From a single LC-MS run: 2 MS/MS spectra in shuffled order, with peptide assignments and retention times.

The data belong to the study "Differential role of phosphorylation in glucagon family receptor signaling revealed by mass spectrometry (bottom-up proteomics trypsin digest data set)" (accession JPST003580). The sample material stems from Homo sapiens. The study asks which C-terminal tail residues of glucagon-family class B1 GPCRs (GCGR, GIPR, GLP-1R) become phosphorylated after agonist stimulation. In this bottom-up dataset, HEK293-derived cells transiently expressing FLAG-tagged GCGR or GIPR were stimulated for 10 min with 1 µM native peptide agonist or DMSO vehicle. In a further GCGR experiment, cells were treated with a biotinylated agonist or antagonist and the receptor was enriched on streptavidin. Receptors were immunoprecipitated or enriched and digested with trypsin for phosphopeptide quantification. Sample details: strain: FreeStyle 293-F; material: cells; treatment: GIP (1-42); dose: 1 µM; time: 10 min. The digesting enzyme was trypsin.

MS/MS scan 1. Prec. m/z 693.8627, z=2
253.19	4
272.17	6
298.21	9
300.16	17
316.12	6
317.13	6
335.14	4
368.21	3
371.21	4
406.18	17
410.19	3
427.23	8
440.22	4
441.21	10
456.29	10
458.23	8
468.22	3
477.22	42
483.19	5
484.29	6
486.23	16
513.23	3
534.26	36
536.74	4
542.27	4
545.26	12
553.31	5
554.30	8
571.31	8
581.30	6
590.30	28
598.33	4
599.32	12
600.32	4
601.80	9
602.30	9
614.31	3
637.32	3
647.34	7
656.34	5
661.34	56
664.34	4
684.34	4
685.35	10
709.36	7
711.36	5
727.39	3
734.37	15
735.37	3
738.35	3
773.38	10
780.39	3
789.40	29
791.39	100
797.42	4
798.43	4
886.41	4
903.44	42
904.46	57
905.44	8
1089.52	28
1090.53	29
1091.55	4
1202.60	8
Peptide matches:
* LALWNQALAAC[Carbamidomethyl]R (confidence 0.99)
Peak assignments: 661.34 y6 | 477.22 y4 | 903.44 y8 | 789.40 y7 | 590.30 y5 | 1089.52 y9 | 406.18 y3 | 545.26 y9²⁺ | 456.29 a4 | 685.35 precursor-NH3²⁺ | 602.30 y10²⁺ M+1 | 298.21 b3 | 601.80 y10²⁺ | 1202.60 y10 | 709.36 b6-NH3 | 484.29 b4 | 581.30 b5-NH3 | 598.33 b5 | 536.74 y9-NH3²⁺ | 886.41 y8-NH3 | 335.14 y2 | 542.27 int. LWNQ | 797.42 b7 | 780.39 b7-NH3 | 637.32 y11²⁺
Recorded at 53.2 min

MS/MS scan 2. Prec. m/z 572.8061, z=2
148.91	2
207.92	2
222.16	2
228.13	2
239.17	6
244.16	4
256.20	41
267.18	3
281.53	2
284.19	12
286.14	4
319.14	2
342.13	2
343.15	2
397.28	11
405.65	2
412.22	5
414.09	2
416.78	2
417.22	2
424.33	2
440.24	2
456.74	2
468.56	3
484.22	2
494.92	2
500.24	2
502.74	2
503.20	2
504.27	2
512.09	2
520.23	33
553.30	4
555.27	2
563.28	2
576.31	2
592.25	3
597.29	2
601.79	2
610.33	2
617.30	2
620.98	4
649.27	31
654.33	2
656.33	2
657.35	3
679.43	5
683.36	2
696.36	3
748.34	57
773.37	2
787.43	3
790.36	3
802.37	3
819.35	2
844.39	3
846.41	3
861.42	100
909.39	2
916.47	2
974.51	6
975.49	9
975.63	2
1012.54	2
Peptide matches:
* [Carbamidomethyl]-LIIVEGC[Carbamidomethyl]QR (confidence 0.85)
* none of these (confidence 0.15)
Peak assignments: 861.42 y7 | 748.34 y6 | 256.20 a2 | 520.23 y4 | 649.27 y5 | 284.19 b2 | 397.28 b3 | 974.51 y8 | 286.14 y2-NH3 | 844.39 y7-NH3 | 503.20 y4-NH3
Recorded at 33.9 min